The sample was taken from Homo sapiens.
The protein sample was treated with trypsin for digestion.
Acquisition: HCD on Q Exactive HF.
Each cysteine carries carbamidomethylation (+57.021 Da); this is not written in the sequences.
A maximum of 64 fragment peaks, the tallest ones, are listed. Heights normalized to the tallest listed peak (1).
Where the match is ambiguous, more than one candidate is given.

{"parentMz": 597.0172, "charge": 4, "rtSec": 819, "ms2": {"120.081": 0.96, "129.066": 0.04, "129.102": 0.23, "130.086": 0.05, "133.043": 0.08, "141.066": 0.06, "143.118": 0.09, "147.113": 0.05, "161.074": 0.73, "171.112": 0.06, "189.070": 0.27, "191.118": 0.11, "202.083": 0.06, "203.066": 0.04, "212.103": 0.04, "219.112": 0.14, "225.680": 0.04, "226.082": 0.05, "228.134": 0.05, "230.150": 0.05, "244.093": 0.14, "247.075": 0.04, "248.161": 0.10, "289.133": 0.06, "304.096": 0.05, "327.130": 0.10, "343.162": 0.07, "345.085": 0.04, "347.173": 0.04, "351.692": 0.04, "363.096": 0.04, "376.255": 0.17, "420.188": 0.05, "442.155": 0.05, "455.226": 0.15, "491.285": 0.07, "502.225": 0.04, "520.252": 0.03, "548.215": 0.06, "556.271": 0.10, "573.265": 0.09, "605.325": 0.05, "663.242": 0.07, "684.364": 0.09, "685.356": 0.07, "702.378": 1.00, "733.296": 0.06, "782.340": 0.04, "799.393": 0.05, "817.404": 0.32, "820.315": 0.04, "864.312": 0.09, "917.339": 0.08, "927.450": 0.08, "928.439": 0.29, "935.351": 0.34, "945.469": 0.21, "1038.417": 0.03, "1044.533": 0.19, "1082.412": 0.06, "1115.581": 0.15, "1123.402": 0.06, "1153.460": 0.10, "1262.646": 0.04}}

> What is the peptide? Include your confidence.
GMDSCKGDSGGAFAVQDPNDKTK
Confidence in the match: 99%

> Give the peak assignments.
120.081 [imm F] | 129.066 [internal-GA] | 129.102 [y1-H2O] | 130.086 [y1-NH3] | 133.043 [imm C(cam)] | 143.118 [internal-AV-CO] | 147.113 [y1] | 161.074 [a2] | 171.112 [internal-AV] | 189.070 [b2] | 191.118 [internal-AF-CO] | 202.083 [internal-SGG] | 203.066 [internal-DS] | 212.103 [internal-PN] | 219.112 [internal-AF] | 228.134 [internal-VQ] | 230.150 [y2-H2O] | 244.093 [internal-QD] | 247.075 [internal-MD] | 248.161 [y2] | 289.133 [internal-CK] | 304.096 [b3] | 327.130 [internal-DPN] | 343.162 [internal-VQD] | 345.085 [internal-DSC-H2O] | 347.173 [internal-GAFA] | 351.692 [y6(2+)] | 363.096 [internal-DSC] | 376.255 [y3] | 442.155 [internal-DPND] | 455.226 [internal-PNDK] | 491.285 [y4] | 556.271 [internal-PNDKT] | 605.325 [y5] | 684.364 [y6-H2O] | 685.356 [y6-NH3] | 702.378 [y6] | 799.393 [y7-H2O] | 817.404 [y7] | 927.450 [y8-H2O] | 928.439 [y8-NH3] | 945.469 [y8] | 1044.533 [y9] | 1115.581 [y10] | 1123.402 [b12] | 1262.646 [y11]

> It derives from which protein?
Complement C1s subcomponent (C1S, P09871), residues 624 to 646.